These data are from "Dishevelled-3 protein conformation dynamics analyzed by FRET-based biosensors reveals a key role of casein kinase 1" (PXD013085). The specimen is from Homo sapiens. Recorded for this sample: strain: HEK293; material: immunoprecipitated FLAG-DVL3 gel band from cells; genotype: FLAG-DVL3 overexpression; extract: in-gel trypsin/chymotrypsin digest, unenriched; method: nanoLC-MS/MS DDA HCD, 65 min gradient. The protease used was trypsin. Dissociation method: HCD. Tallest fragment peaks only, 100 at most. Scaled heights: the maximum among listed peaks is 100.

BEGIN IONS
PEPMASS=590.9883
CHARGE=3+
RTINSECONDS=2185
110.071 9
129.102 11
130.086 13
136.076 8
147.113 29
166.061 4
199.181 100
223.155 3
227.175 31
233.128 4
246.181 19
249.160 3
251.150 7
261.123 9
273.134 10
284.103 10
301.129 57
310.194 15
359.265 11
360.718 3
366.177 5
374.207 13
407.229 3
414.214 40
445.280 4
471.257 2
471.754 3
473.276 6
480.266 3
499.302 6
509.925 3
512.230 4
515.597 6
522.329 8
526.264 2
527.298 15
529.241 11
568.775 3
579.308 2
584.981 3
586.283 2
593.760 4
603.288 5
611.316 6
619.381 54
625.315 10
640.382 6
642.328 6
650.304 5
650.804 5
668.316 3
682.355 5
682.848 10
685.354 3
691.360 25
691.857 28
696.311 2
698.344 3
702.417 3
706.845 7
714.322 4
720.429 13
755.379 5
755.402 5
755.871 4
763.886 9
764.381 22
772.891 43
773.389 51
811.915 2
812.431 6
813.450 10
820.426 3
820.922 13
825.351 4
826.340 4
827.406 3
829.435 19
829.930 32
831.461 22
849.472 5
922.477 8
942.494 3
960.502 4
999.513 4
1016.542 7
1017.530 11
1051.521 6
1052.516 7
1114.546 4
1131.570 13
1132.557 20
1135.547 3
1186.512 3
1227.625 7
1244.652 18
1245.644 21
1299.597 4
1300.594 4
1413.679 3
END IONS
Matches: {"IIYHLDGQE(-18.01)TPYLVK": "85%"}
PTMs: dehydration on E9
Elemental formula: C84H127N19O23
Calculated monoisotopic mass: 1769.9352 Da
Precursor error: +4.4 ppm
Share of listed intensity explained: 84%
Taxon: Homo sapiens
Observed mass: 1769.943 Da
Peak labels:
ion	m/z
a2	199.181
YH internal	301.129
y5	619.381
y13^2 isotope	773.389
y13^2	772.891
IYH internal	414.214
y14^2 isotope	829.930
b2	227.175
y1	147.113
y12^2 isotope	691.857
y12^2	691.360
y13-17^2	764.381
y7	831.461
y14^2	829.435
y2	246.181
y11	1244.652
b4	527.298
y5^2	310.194
y1-17	130.086
y10	1131.570
PYL internal	374.207
y6	720.429
y14-17^2	820.922
YHLD internal	529.241
y1-18	129.102
y3	359.265
b11^2	625.315
YH-28 internal	273.134
y12-17^2	682.848
y7-18	813.450
PY internal	261.123
y13-18^2	763.886
immonium H	110.071
b8-18	922.477
immonium Y	136.076
y4	522.329
HL internal	251.150
y9	1016.542
y11-17	1227.625
b12^2	706.845
b9 isotope	1052.516
b7	812.431
b9	1051.521
a4	499.302
y13^3	515.597
b5	640.382
PYLV internal	473.276
b6	755.402
y12-18^2	682.355
HLD internal	366.177
y10-17	1114.546
y9-17	999.513
PY-28 internal	233.128
y6^2	360.718
y7-18^2	407.229
precursor-18^3	584.981
y8-17	942.494
y8^2	480.266
HL-28 internal	223.155
y6-18	702.417
b10-17	1135.547
y14-18^2	820.426
y8-17^2	471.754
y8-18^2	471.257
b9^2	526.264